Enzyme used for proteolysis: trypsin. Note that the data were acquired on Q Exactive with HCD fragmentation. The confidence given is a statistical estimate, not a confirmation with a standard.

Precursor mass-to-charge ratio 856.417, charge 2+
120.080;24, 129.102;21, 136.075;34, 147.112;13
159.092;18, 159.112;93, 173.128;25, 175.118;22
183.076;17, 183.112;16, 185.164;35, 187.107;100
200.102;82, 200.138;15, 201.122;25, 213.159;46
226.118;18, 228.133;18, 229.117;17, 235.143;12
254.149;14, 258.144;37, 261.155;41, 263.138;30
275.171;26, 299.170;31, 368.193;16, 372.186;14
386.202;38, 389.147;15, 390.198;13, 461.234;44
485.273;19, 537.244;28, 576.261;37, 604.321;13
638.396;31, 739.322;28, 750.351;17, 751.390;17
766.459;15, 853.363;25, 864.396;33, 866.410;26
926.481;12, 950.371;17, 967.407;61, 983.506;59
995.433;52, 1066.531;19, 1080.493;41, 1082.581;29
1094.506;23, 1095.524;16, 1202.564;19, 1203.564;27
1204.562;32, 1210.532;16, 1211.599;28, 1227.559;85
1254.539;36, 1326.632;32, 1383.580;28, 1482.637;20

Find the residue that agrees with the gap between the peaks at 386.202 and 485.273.
Spacing 99.071 -> valine (V), residue mass 99.068.

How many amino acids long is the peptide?
15 amino acid residues.

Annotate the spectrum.
y(1) = 147.112, y(2) = 261.155, y(3) = 390.198, y(4) = 461.234, y(5) = 576.261, y(6) = 739.322, y(7) = 853.363, y(8) = 967.407, y(9) = 1080.493, y(10) = 1227.559, y(11) = 1326.632, b(2) = 187.107, b(3) = 258.144, b(4) = 386.202, b(5) = 485.273, y(1)-18 = 129.102, y(3)-18 = 372.186, y(10)-17 = 1210.532, b(4)-18 = 368.193, a(2) = 159.112, internal AQ = 200.102, internal QV-28 = 200.138, internal QV = 228.133, internal VAQ = 299.170, F immonium = 120.080, Y immonium = 136.075

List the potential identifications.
{"SVAQVFLNNYDAENK": "very high, 99%"}